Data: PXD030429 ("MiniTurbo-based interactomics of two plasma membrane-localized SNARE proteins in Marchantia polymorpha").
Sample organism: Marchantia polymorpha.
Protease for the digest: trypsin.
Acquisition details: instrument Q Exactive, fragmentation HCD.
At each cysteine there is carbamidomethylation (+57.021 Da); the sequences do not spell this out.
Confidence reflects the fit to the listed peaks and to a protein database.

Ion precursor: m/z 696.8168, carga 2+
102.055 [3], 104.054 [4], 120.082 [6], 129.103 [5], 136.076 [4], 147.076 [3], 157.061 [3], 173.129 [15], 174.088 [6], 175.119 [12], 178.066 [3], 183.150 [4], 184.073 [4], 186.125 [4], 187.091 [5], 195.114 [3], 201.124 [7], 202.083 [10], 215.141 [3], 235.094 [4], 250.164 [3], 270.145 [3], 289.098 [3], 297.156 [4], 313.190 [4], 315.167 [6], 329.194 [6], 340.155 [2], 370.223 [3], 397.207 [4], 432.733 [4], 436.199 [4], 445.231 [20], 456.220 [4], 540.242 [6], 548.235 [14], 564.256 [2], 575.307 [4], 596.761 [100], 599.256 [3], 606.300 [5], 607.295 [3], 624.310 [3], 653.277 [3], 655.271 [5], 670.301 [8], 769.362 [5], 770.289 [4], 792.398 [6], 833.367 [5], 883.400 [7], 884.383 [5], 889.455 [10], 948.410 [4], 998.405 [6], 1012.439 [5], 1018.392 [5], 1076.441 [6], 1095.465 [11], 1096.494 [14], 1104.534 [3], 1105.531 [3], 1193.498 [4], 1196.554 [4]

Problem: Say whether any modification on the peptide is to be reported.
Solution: None.

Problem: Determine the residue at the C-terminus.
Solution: R (arginine).

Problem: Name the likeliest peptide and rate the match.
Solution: TVPPIDDDSYDR
How sure: secure

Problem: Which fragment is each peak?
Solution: 136.076 (Imm-Y), 173.129 (a2), 175.119 (y1), 195.114 (internal PP), 201.124 (b2), 540.242 (y4), 548.235 (y9^2), 596.761 (y10^2), 653.277 (internal PPIDDD), 655.271 (y5), 770.289 (y6), 998.405 (y8), 1095.465 (y9)

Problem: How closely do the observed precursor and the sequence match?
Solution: Using the theoretical m/z of 696.8175, one obtains an error of -1.0 ppm.

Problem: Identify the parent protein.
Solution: Coatomer subunit beta (AXG93_369s1130, A0A176VSJ2), residues 612 to 623.

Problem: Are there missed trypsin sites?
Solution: There are none.

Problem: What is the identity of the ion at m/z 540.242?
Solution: That peak, m/z 540.242, is y4: the last 4 residues (SYDR), charge 1+.